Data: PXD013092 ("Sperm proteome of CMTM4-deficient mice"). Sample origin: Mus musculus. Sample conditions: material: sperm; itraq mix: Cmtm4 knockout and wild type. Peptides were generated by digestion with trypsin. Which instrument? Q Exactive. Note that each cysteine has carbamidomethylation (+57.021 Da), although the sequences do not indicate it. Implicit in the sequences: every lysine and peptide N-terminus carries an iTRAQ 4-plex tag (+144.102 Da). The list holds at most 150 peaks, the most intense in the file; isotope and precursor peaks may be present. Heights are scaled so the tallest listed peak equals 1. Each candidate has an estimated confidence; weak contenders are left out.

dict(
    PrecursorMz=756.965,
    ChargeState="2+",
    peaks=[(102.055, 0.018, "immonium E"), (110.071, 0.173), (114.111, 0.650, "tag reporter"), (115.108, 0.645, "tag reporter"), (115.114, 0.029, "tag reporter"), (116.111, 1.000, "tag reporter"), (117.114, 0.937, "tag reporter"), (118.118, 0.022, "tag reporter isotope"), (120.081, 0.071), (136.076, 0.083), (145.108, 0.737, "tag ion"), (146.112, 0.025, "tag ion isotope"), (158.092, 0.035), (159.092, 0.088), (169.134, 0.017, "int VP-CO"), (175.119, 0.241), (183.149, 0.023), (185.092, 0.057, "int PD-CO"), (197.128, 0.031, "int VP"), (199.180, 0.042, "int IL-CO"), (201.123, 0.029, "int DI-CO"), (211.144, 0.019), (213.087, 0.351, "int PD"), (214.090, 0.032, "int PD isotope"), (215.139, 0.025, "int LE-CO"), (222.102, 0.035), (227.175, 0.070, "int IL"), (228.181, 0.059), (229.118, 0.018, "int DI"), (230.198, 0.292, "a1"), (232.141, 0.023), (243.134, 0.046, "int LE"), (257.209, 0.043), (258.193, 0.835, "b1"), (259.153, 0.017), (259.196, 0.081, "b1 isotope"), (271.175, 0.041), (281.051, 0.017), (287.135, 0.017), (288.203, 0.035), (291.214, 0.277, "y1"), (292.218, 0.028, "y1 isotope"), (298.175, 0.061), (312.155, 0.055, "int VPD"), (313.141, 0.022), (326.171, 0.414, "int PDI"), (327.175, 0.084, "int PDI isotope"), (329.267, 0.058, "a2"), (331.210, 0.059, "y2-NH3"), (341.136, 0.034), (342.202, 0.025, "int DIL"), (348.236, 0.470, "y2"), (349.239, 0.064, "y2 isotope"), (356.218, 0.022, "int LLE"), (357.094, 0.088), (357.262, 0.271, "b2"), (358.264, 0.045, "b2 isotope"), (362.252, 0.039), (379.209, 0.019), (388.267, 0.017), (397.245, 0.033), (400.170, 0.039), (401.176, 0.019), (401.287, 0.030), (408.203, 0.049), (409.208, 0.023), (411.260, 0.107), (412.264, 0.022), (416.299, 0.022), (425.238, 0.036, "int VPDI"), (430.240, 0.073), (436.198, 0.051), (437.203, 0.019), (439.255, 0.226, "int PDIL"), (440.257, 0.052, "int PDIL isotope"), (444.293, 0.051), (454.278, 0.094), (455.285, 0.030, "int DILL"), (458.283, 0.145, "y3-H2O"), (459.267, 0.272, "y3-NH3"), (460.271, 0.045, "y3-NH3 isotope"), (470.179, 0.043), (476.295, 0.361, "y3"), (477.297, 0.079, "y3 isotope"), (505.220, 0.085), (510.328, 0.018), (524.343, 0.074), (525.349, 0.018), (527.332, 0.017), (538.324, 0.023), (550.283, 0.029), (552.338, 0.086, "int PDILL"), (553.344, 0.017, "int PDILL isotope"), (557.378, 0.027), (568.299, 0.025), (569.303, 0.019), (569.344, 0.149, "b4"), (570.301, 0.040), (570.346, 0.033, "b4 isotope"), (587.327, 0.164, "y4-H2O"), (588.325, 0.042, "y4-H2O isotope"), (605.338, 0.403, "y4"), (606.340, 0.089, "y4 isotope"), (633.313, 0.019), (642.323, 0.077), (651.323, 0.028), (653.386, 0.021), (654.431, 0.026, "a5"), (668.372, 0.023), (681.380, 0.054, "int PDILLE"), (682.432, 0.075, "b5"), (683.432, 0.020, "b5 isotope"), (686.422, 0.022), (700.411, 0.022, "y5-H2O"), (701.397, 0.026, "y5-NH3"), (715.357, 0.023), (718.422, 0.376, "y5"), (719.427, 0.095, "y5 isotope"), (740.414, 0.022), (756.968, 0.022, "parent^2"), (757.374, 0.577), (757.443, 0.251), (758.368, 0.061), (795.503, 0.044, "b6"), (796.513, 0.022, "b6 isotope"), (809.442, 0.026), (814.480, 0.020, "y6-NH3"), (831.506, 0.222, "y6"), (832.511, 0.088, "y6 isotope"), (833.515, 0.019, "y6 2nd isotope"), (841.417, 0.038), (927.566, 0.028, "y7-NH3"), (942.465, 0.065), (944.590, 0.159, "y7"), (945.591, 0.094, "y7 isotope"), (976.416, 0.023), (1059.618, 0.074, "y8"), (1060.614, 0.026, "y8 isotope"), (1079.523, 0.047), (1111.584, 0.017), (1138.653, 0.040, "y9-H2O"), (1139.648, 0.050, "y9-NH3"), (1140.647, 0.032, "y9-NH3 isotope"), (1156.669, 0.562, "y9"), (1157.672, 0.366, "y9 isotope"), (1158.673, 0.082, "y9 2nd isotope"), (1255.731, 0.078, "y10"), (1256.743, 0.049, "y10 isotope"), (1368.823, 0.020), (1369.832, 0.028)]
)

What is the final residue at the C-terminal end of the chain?
Lysine, written K.

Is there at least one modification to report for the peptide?
No modification to report.

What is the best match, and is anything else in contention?
IVPDILLEQGK
Conf.: very strong
Other candidates: none